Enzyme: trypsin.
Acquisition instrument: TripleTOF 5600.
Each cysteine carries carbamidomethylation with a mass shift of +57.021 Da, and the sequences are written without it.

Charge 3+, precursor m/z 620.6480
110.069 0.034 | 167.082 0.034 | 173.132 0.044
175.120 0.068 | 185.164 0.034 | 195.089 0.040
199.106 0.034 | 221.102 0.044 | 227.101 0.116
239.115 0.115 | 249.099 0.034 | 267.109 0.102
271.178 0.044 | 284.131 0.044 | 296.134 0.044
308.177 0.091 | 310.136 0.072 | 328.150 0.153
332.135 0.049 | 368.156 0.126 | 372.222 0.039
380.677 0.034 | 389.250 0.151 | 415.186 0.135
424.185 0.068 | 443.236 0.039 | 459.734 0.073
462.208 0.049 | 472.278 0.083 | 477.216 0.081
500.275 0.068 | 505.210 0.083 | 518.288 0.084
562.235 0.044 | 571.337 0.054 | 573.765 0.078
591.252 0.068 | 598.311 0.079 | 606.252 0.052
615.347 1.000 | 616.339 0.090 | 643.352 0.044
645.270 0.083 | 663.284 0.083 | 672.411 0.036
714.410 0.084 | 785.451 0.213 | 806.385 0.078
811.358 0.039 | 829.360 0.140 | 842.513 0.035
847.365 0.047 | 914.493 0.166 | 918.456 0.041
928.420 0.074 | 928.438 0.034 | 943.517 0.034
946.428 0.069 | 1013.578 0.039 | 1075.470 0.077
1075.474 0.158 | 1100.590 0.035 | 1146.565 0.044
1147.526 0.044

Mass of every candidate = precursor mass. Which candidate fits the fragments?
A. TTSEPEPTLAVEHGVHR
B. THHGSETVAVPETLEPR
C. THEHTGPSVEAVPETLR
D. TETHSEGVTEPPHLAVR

The answer is C. Compare the matched b and y ions: 2 for A, 4 for B, 21 for C and 1 for D.

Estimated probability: 99%
Peak identities: y(5) 615.35; y(7) 785.45; y(8) 914.49; b(10) 1075.47; PET internal 328.15; y(3) 389.25; b(8)-H2O 829.36; b(8)-H2O^2 415.19; b(3) 368.16; PE internal 227.10; b(2) 239.12; HE internal 267.11; y(5)^2 308.18; y(6) 714.41; y(4) 518.29; b(6)-H2O 645.27; b(6) 663.28; b(4) 505.21; y(5)-NH3 598.31; b(11)^2 573.77; b(9)-H2O 928.42; b(9) 946.43; b(8)^2 424.19; y(4)-H2O 500.28; y(1) 175.12; b(5) 606.25; b(8) 847.37; y(2)-NH3 271.18; HTG internal 296.13; b(2)-H2O 221.10; y(3)-NH3 372.22; y(9) 1013.58; y(10) 1100.59; Imm-H 110.07; PE-CO internal 199.11; HE-H2O internal 249.10; b(7)^2 380.68